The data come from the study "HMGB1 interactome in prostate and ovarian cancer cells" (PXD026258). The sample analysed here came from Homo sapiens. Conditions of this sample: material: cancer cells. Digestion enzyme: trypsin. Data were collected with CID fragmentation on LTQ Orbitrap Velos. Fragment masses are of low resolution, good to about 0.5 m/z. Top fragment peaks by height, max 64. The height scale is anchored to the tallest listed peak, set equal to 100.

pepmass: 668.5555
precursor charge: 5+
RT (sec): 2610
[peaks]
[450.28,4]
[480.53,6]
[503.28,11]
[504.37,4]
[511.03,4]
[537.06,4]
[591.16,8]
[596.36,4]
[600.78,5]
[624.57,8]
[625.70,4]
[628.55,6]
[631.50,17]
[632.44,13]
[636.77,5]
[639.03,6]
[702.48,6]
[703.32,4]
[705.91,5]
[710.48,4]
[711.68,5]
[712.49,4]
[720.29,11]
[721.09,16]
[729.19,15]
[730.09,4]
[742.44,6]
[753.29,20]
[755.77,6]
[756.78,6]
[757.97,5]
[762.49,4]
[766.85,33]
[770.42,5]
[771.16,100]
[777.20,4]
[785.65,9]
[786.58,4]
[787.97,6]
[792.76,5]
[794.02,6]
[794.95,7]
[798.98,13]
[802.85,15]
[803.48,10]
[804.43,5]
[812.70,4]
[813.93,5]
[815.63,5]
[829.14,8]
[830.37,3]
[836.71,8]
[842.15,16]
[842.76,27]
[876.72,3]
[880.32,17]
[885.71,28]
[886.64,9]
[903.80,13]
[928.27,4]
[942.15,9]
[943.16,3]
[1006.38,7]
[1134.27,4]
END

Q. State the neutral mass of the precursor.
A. 3337.741 Da, i.e. (m/z − 1.00728) × 5.

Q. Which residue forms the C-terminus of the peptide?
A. Residue: arginine (R).

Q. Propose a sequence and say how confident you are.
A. MQAVQEATRLKAEAELLQQQKELAQEQAR [99%]

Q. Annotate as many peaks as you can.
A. 503.28 = y4, 504.37 = y4 M+1, 631.50 = y5, 702.48 = y6, 729.19 = b13 2+ or y12 2+, 785.65 = y13 2+, 842.15 = y14 2+, 885.71 = b16 2+, 903.80 = b24 3+, 942.15 = y16 2+ or b17 2+, 1134.27 = b20 2+